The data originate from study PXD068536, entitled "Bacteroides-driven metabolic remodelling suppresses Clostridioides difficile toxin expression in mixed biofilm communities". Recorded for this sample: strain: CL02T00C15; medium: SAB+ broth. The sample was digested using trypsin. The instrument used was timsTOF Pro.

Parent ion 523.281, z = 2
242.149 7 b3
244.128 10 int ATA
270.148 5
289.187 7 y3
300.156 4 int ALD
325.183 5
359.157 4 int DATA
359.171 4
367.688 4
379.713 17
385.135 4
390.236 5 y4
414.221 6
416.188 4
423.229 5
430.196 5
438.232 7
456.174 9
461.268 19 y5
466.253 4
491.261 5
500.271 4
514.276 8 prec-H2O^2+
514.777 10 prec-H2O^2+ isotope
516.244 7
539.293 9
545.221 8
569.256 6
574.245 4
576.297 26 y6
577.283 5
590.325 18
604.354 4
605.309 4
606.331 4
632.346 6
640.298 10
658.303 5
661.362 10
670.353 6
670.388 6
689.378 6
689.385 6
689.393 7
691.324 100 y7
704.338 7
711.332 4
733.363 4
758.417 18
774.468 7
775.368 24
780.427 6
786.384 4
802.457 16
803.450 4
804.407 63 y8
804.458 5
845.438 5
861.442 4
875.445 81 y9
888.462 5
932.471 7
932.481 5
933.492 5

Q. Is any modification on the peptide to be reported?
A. No modification to report.

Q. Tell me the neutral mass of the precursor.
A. In daltons, 1044.547, from (m/z − 1.00728) × 2.

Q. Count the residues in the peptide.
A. Its length is 11 residues.

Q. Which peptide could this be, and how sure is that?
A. GLALDDATAAK - very strong, 99%

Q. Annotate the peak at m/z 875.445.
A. You are looking at y9 at m/z 875.445, which corresponds to the last 9 residues (ALDDATAAK), charge 1+.

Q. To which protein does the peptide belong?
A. Uncharacterized protein (GKD17_05140, A0A854LJY6), residues 53 to 63 (not unique: other genes encoding it, 2).

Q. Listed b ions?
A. b3.